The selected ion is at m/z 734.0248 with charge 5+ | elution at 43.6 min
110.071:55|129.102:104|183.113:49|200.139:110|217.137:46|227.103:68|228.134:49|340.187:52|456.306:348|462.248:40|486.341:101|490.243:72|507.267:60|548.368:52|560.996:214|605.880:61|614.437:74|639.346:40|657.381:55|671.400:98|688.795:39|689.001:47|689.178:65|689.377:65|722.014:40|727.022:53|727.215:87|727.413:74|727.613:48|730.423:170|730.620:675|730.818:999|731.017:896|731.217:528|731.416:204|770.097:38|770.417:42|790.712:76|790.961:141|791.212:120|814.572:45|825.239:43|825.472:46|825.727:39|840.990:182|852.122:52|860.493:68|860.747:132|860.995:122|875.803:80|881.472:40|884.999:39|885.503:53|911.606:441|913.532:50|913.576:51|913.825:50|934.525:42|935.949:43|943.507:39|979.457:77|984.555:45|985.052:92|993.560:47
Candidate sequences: {"QVAAHPDAVALIVRSEKVTPEIMDALPSLKLVVR": 0.90}
Mods: none; Formula: C164H281N45O47S; Theoretical neutral mass: 3665.0702 Da; Bonds covered: 10 of 33; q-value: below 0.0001; Stretches of unproven order: Q1-V2, A3-H5, P6-T19, P20-I22, P27-L29, L31-R34
Fragment annotation:
110.071	imm. H
200.139	a2
228.134	b2
340.187	int. PEI
456.306	y8 2+
486.341	y4
490.243	b5-NH3
507.267	b5
548.368	y10 2+
560.996	y15 3+
605.880	y11 2+
614.437	y5
671.400	y12 2+
730.423	p-H2O 5+
730.620	p-NH3 5+
730.818	p-NH3 5+ M+1
731.017	p-NH3 5+ M+2
731.217	p-NH3 5+ M+3
840.990	y15 2+
881.472	b25 3+
911.606	y8
934.525	b18-NH3 2+
984.555	b19-H2O 2+
985.052	b19-NH3 2+
993.560	b19 2+

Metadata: Origin (species): Akkermansia muciniphila ATCC BAA-835. Recorded for this sample: strain: MucT (ATCC BAA-835); material: cells; medium: basal medium; treatment: vehicle control; time: 21 h. Cleavage enzyme: trypsin. Setup: Orbitrap Exploris 480, HCD.